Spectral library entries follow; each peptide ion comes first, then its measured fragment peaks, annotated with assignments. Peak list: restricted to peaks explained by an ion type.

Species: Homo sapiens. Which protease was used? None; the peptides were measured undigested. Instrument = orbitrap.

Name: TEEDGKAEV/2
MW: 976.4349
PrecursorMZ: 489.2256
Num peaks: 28
72.082 12 imm. V
74.061 19 a1
84.045 7 imm. E-H2O
84.082 9 imm. K-NH3
102.056 8 imm. E
118.087 15 y1
173.092 1 int(AE-CO)
186.125 13 int(GK)
201.087 4 int(AE)
203.103 100 a2
213.087 7 b2-H2O
229.119 4 y2-H2O
231.098 56 b2
301.151 4 int(DGK)
360.139 3 b3
372.188 4 int(DGKA)
386.202 2 int(GKAE)
430.196 7 int(EDGK)
446.263 2 y4
480.217 1 parent-H2O++
503.283 15 y5
618.308 16 y6
729.342 24 y7-H2O
731.318 2 b7
747.352 38 y7
858.382 2 y8-H2O
860.366 3 b8
876.389 2 y8
Confidence: 0.99

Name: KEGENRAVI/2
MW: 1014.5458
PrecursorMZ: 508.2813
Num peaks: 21
72.080 12 imm. V
84.045 6 imm. E-H2O
84.082 100 imm. K-NH3
86.097 14 imm. L/I
101.108 7 a1
102.056 8 imm. E
132.102 5 y1
240.134 12 b2-H2O
241.119 5 b2-NH3
258.145 3 b2
393.197 6 b7++
434.222 5 b8-NH3++
499.281 12 parent-H2O++
572.352 12 y5
701.391 2 y6
758.415 77 y7
768.362 10 b7-NH3
856.467 24 a8
869.449 9 y8-H2O
884.460 34 b8
887.459 81 y8
Confidence: 0.99